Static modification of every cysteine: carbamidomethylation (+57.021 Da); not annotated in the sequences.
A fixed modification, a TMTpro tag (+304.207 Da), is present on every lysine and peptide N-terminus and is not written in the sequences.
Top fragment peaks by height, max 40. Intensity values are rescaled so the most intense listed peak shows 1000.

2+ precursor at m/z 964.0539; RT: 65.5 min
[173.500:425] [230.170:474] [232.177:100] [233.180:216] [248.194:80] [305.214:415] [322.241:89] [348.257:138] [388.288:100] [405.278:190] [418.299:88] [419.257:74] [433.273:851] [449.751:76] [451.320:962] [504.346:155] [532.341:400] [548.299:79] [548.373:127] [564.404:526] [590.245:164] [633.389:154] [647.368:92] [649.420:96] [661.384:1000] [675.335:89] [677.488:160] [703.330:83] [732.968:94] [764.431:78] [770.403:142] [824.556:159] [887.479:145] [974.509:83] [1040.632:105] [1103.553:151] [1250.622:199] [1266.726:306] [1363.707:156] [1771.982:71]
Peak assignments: 451.320 y(1) +K | 564.404 y(2) +I | 677.488 y(3) +I | 824.556 y(4) +F | 1040.632 y(6) +SE | 1266.726 y(8) +PE | 433.273 b(1) +Q | 532.341 b(2) +V | 661.384 b(3) +E | 887.479 b(5) +PE | 974.509 b(6) +S | 1103.553 b(7) +E | 1250.622 b(8) +F | 1363.707 b(9) +I | 405.278 a(1) | 504.346 a(2) | 633.389 a(3) | 590.245 int PESEF | 703.330 int PESEFI | 305.214 tag ion
Proposed sequence: QVEPESEFIIK
How sure: 99%
Modified residues: only the fixed ones
Elemental formula: C76[13C]14H145N15[15N]4O26
Theoretical neutral mass: 1926.0959 Da
Organism: Rattus norvegicus

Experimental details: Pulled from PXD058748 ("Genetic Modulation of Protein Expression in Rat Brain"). The sample is from Rattus norvegicus. Sample conditions: material: whole brain. Cleavage enzyme: trypsin. Acquisition details: instrument Orbitrap Fusion, fragmentation HCD.